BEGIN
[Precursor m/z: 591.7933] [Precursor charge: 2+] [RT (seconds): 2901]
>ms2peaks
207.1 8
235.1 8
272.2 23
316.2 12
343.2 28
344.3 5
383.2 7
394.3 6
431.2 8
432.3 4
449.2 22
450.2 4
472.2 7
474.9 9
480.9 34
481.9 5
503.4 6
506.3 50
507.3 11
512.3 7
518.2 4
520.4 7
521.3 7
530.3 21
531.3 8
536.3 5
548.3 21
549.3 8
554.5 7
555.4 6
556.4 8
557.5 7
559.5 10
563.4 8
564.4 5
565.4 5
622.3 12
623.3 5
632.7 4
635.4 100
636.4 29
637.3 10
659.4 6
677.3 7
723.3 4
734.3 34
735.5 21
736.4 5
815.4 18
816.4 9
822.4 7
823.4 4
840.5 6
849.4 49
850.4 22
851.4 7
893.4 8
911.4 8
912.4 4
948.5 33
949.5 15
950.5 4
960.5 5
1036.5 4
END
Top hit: FSVDVEYAPR (99%)
Modifications: none
Chemical formula: C54H79N13O17
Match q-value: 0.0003
Protein match: Uncharacterized protein (TCDM_06028, V5BCY2)
Position in protein: 8-17
Organism: Trypanosoma cruzi
Residues whose order the peaks leave open: F1-S2, P9-R10
Labelled peaks: a2 at 207.1; b2 at 235.1; y2 at 272.2; b3-H2O at 316.2; y3 at 343.2; b4-H2O at 431.2; b4 at 449.2; b4 iso1 at 450.2; y8 2+ at 474.9; y4 at 506.3; y4 iso1 at 507.3; b5-H2O at 530.3; b5-H2O iso1 at 531.3; b5 at 548.3; b5 iso1 at 549.3; y5 at 635.4; y5 iso1 at 636.4; b6-H2O at 659.4; b6 at 677.3; y6 at 734.3; b7-H2O at 822.4; b7-H2O iso1 at 823.4; b7 at 840.5; y7 at 849.4; y7 iso1 at 850.4; b8-H2O at 893.4; b8 at 911.4; b8 iso1 at 912.4; y8 at 948.5; y8 iso1 at 949.5

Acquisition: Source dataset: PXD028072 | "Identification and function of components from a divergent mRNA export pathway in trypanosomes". Material from Trypanosoma cruzi Dm28c was analysed. Conditions of this sample: strain: Dm28c; treatment: pull-down bait TcSub2. Enzyme: trypsin. MS used: LTQ Orbitrap XL ETD. Expect fragment mass errors of up to 0.5 m/z.